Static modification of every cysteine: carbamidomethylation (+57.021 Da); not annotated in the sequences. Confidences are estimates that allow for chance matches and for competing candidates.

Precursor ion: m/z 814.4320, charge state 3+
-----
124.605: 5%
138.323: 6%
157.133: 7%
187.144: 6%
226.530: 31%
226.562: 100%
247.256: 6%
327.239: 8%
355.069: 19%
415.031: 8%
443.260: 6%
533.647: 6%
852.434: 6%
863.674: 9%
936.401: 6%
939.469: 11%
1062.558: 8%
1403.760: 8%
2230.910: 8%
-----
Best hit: LAGLLADHGVDLLDVSSGGAHPAQK
Estimated confidence: 60%
Assigned peaks: 157.13 a2; 443.26 y4; 852.43 y9; 939.47 y10; 1062.56 b11; 1403.76 b14

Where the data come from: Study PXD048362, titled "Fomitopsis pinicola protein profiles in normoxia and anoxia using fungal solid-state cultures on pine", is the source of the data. Biological source: Fomitopsis pinicola. Digest: trypsin. Which instrument? Orbitrap Exploris 480.